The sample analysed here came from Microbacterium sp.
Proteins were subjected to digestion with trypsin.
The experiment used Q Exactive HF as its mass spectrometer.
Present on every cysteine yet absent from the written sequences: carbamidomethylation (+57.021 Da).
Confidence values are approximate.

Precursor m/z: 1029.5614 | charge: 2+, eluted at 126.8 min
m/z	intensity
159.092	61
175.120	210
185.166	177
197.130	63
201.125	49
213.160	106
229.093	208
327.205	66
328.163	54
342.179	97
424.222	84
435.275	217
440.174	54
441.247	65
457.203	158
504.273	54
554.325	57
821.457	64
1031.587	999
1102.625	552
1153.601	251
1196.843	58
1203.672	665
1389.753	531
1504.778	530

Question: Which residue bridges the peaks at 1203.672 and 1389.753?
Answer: They sit 186.081 apart, and that matches tryptophan (W) (residue mass 186.079).

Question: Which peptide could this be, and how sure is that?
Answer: IVNNLDWTAPLSAIDFLR, 0.90

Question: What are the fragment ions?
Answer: 159.092 -> imm(W), 175.120 -> y1, 185.166 -> a2, 201.125 -> int LS, 213.160 -> b2, 229.093 -> int NN, 327.205 -> b3, 328.163 -> int VNN, 342.179 -> int NNL, 424.222 -> b4-NH3, 435.275 -> y3, 441.247 -> b4, 457.203 -> int NNLD, 554.325 -> b5, 821.457 -> y7, 1031.587 -> y9, 1102.625 -> y10, 1203.672 -> y11, 1389.753 -> y12, 1504.778 -> y13

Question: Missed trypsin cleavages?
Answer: Zero missed sites.

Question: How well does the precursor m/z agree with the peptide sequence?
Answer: The expected m/z is 1029.5546, making the error +6.6 ppm.

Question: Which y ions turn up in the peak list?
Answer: y1, y3, y7, y9, y10, y11, y12 and y13.

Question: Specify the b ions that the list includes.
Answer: b2, b3, b4 and b5.